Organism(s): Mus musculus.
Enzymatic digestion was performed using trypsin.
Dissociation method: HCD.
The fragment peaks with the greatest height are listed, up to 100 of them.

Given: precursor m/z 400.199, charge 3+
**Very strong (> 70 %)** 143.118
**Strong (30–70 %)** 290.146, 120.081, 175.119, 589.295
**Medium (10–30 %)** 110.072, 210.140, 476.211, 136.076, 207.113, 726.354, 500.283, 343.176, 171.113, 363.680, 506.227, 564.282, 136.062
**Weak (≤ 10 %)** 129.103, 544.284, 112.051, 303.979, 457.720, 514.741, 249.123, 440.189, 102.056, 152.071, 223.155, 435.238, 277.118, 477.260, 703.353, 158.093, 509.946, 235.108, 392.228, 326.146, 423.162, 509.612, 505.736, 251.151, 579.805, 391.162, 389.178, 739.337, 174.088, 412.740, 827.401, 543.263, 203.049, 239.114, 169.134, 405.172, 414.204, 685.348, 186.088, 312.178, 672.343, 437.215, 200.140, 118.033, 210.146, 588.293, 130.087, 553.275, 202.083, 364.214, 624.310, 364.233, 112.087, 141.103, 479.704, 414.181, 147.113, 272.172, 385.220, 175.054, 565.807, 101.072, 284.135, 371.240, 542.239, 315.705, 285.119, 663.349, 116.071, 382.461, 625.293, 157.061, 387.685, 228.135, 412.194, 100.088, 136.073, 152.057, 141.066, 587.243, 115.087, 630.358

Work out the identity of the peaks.
- y1 +R, 175.119
- y2 +D, 290.146
- y3 +D, 405.172
- y4 +A, 476.211
- y5 +I, 589.295
- y6 +H, 726.354
- y6^2, 363.680
- y7 +T, 827.401
- y7^2, 414.204
- y8^2 +S, 457.720
- y9^2 +N, 514.741
- b2 +GL, 171.113
- y1-NH3, 158.093
- y9-H2O^2, 505.736
- y9-NH3^2, 506.227
- a2, 143.118
- NS-CO internal, 174.088
- LN-CO internal, 200.140
- NS internal, 202.083
- HI-CO internal, 223.155
- LN internal, 228.135
- TH internal, 239.114
- HI internal, 251.151
- STH internal, 326.146
- HIAD internal, 437.215
- NSTH internal, 440.189
- imm(H), 110.072
- imm(R-NH3), 112.087

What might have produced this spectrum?
GLNSTHIADDR
Estimated probability: 99%

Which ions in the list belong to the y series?
y1, y2, y3, y4, y5, y6, y7, y8 and y9.

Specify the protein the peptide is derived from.
LETM1 domain-containing protein 1 (Letmd1, Q924L1), residues 311 to 321.

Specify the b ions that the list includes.
b2.